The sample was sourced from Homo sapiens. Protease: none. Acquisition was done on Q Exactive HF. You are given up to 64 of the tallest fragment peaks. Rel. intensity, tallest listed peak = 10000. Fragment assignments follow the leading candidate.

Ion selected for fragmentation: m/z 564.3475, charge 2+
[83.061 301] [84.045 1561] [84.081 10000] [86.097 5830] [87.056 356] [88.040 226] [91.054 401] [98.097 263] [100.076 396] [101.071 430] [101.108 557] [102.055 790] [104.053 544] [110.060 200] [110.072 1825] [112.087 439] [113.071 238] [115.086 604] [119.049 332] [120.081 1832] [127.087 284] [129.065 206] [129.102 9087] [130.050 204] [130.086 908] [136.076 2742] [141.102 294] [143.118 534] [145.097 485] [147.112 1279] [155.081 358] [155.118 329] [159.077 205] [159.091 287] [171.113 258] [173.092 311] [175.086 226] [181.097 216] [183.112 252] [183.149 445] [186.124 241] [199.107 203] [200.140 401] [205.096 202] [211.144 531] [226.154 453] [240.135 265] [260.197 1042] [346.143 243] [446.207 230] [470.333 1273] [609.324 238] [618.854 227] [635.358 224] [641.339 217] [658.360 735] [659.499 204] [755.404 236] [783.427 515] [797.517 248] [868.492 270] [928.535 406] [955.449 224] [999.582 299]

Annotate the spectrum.
y1 at 147.112, y2 at 260.197, y4 at 470.333, y7 at 797.517, y9 at 999.582, b2 at 200.140, b4 at 446.207, b6 at 658.360, b7 at 755.404, b8 at 868.492, y1-18 at 129.102, y1-17 at 130.086, b2-17 at 183.112, b6-17 at 641.339, a1 at 101.108, internal-MDV at 346.143, imm. K-17 at 84.081, imm. L/I at 86.097, imm. D at 88.040, imm. M at 104.053

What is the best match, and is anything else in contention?
#1 KAMDVLPILK | very high, 99%

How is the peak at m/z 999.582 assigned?
What appears at m/z 999.582 is y9, namely the last 9 residues (AMDVLPILK), charge 1+.

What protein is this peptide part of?
Triple functional domain protein (TRIO, O75962), residues 61 to 70.

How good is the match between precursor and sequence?
Calculated m/z 564.3465 implies an error of +1.8 ppm.

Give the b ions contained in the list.
b2, b4, b6, b7 and b8.